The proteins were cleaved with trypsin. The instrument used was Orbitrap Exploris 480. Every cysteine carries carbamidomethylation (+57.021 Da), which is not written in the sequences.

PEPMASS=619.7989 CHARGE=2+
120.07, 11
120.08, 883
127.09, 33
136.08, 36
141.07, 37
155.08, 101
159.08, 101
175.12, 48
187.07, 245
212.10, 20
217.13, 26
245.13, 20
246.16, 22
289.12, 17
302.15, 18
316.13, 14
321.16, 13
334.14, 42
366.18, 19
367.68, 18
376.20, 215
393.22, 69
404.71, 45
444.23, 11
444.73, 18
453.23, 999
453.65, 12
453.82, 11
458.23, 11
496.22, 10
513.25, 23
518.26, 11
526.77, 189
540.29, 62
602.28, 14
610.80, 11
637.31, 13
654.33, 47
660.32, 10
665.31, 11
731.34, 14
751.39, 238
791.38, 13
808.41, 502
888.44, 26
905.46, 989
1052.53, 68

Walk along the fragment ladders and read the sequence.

With a charge of 2+, the precursor at m/z 619.7989 amounts to 1237.583 Da as a neutral molecule.

y ladder from the C-terminus, baseline water + proton = 19.018:
y1 175.12: +156.10 = R
y2 246.16: +71.04 = A
y3 393.22: +147.06 = F
y4 540.29: +147.07 = F
y5 654.33: +114.04 = N
y6 751.39: +97.06 = P
y7 808.41: +57.02 = G
y8 905.46: +97.05 = P
y9 1052.53: +147.07 = F
Remainder from the last y ion to MH+: 186.06 = a gap that fits W, or A + D, or E + G (order open)

Here is the b series, read from the N-terminus and starting from a proton (1.007):
b ion 187.07: +186.06 = a gap that fits W, or A + D, or E + G (order open)
b ion 334.14: +147.07 = F

These steps get as far as [186.06 Da]FPGPNFFAR, leaving the gaps open.

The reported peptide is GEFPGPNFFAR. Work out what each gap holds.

186.06 = GE (calculated 186.064)
The whole peptide comes to 1237.588 Da, against 1237.583 measured.

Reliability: firm
Interpreted peaks:
m/z 120.08: immonium F
m/z 127.09: int(PG-CO)
m/z 155.08: int(PG)
m/z 159.08: a2
m/z 175.12: y1
m/z 187.07: b2
m/z 212.10: int(PN)
m/z 217.13: int(FP-CO)
m/z 245.13: int(FP)
m/z 246.16: y2
m/z 302.15: int(FPG)
m/z 316.13: b3-H2O
m/z 334.14: b3
m/z 366.18: int(FFA)
m/z 367.68: y6-NH3^2
m/z 376.20: y6^2
m/z 393.22: y3
m/z 404.71: y7^2
m/z 444.73: y8-NH3^2
m/z 453.23: y8^2
m/z 513.25: int(PGPNF)
m/z 518.26: y9-NH3^2
m/z 526.77: y9^2
m/z 540.29: y4
m/z 610.80: parent-H2O^2
m/z 637.31: y5-NH3
m/z 654.33: y5
m/z 751.39: y6
m/z 791.38: y7-NH3
m/z 808.41: y7
m/z 888.44: y8-NH3
m/z 905.46: y8
m/z 1052.53: y9